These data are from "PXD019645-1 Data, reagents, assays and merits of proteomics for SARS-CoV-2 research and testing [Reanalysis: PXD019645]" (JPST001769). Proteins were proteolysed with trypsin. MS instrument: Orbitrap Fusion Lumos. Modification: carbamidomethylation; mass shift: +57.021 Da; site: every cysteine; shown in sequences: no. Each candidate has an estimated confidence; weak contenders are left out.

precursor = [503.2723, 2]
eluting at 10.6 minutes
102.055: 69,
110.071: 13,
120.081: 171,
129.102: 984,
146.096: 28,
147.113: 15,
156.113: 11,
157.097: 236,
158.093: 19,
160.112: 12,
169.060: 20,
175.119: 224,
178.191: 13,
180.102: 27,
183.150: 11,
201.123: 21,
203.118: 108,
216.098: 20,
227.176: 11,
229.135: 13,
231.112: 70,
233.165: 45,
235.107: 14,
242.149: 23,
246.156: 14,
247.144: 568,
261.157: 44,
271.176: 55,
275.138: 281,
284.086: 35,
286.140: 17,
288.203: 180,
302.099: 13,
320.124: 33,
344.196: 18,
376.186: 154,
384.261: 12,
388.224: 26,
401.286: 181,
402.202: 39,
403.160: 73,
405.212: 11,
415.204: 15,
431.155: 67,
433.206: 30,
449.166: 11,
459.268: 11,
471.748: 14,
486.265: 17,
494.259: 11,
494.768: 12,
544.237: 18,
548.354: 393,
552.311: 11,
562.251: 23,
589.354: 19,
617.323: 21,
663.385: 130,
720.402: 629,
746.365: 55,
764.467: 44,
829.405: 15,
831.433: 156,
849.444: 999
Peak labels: y1+ +R at 175.119; y2+ +I at 288.203; y3+ +L at 401.286; y4+ +F at 548.354; y5+ +D at 663.385; y6+ +G at 720.402; y7+ +E at 849.444; b2+ +GV at 157.097; b3+ +E at 286.140; y1-NH3+ at 158.093; y2-NH3+ at 271.176; y3-NH3+ at 384.261; a2+ at 129.102; int. LI at 227.176; int. FL-CO at 233.165; int. FL at 261.157; int. EGD-H2O at 284.086; int. EGD at 302.099; int. GDF at 320.124; int. DFL at 376.186; int. GDFL at 433.206; int. EGDF at 449.166; immonium E at 102.055; immonium F at 120.081
Peptide matches:
1. GVEGDFLIR 99%
PTMs: none; Theoretical neutral mass: 1004.5291 Da; Intensity explained: 71%; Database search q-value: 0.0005; Neutral mass: 1004.530 Da; Stretches of unproven order: G1-V2